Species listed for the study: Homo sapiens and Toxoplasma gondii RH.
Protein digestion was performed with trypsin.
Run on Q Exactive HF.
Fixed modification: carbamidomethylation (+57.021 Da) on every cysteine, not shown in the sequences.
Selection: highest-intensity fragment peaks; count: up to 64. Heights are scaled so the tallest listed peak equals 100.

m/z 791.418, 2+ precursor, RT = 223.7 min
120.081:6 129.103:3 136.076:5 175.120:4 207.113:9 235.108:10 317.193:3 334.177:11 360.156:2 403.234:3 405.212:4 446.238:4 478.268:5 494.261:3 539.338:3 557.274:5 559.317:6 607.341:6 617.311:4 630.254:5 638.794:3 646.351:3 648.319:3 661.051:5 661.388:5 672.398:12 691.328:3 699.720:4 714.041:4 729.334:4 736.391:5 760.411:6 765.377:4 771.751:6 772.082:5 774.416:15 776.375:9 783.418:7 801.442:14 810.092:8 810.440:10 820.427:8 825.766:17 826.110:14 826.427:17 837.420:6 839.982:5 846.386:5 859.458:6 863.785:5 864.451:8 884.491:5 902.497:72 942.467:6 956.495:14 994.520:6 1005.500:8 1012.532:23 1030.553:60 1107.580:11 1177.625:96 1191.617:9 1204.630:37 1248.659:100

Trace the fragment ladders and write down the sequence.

Precursor: m/z 791.418; charge: 2+; neutral mass: 1580.821 Da.

We read the y series from the C-terminus, starting from water plus a proton (19.018):
y1 175.120: +156.102 = R
y3 317.193: +142.073 = possibly A + A
y4 446.238: +129.045 = E
y5 559.317: +113.079 = L/I
y6 672.398: +113.081 = L/I
y7 801.442: +129.044 = E
y8 902.497: +101.055 = T
y9 1030.553: +128.056 = Q
y10 1177.625: +147.072 = F
y11 1248.659: +71.034 = A
The last y ion falls 333.17 short of MH+, which corresponds to unidentified residues

We read the b series from the N-terminus, starting from a proton (1.007):
b2 235.108: +234.101 = a gap that could be A + Y, or F + S, or H + P
b3 334.177: +99.069 = V
b4 405.212: +71.035 = A

Sequence with mass gaps: [gap 234.101]VAFQTELLE[gap 142.073]R. Mass does not tell L from I, so L stands for either.

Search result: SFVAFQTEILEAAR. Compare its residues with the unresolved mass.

234.101 Da is SF, whose residues add up to 234.100.
142.073 Da is AA, whose residues add up to 142.074.
Its calculated mass is 1580.820 Da, and the precursor gives 1580.821.

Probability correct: 0.99
Assignments: y11 = 1248.659 | y10 = 1177.625 | y8 = 902.497 | y9 = 1030.553 | y9-H2O = 1012.532 | y7 = 801.442 | y6 = 672.398 | b3 = 334.177 | b2 = 235.108 | a2 = 207.113 | b9-H2O = 1005.500 | y5 = 559.317 | imm(F) = 120.081 | y8-H2O = 884.491 | b4 = 405.212 | y4 = 446.238 | y1 = 175.120 | y3 = 317.193